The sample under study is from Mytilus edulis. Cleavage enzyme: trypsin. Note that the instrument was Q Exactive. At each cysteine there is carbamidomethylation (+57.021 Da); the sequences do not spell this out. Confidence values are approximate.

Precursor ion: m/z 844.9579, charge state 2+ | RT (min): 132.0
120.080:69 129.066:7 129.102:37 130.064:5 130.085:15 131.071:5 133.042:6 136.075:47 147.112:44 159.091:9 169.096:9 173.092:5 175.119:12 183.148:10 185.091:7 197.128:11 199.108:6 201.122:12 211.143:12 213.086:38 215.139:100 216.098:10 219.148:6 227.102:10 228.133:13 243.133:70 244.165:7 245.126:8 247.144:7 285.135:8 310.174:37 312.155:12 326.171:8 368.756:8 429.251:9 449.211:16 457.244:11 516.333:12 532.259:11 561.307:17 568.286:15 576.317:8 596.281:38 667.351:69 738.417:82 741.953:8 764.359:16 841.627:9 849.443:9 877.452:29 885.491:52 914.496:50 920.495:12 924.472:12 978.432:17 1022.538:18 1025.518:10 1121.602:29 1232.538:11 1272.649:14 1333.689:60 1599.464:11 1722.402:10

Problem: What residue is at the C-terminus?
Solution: K = lysine.

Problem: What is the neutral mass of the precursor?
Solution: The value is 1687.901 Da, the product of (m/z − 1.00728) and 2.

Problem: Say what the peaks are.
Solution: Imm-F at 120.080 | y1-H2O at 129.102 | y1-NH3 at 130.085 | Imm-Y at 136.075 | y1 at 147.112 | int(PA) at 169.096 | int(LP-CO) at 183.148 | int(PD-CO) at 185.091 | int(LP) at 211.143 | int(PD) at 213.086 | a2 at 215.139 | b2 at 243.133 | int(FP) at 245.126 | int(HF) at 285.135 | y2 at 310.174 | int(PDV) at 312.155 | int(LPD) at 326.171 | int(FPAI) at 429.251 | int(PDVH) at 449.211 | y3 at 457.244 | y9^2+ at 561.307 | int(PDVHF) at 596.281 | y11^2+ at 667.351 | y6 at 738.417 | y7 at 885.491 | y8 at 1022.538 | y9 at 1121.602 | y11 at 1333.689

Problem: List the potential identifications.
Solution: ELLPDVHFPAIFYK - very strong, 99%

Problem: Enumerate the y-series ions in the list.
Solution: y1, y2, y3, y6, y7, y8, y9 and y11.

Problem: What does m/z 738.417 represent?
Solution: The signal at m/z 738.417 is annotated y6: the last 6 residues (PAIFYK), charge 1+.